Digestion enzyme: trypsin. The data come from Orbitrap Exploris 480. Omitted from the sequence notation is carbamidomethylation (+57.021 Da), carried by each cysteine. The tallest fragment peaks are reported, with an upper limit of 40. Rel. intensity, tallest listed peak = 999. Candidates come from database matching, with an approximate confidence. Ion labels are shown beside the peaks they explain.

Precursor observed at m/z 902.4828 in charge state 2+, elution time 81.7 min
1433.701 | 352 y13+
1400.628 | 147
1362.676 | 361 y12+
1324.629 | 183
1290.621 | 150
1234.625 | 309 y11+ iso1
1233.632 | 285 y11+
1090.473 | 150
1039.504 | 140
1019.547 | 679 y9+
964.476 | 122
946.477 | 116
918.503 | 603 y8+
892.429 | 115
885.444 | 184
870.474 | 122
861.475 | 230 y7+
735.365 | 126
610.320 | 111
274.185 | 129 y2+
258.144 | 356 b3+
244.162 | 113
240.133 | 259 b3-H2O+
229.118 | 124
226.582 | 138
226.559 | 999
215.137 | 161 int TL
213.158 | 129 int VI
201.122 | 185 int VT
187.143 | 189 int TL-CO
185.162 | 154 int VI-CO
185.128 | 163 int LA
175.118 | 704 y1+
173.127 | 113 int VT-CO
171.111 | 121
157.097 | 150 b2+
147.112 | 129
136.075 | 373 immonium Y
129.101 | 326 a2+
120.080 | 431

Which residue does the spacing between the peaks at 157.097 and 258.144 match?
Observed 101.047, residue mass 101.048, matched to threonine (T).

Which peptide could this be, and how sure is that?
GVTLAEDVTGPYDVIVR
How sure: 99%
Other candidates: none

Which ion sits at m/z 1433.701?
The annotation at m/z 1433.701 is y13+, which stands for the last 13 residues (AEDVTGPYDVIVR), charge 1+.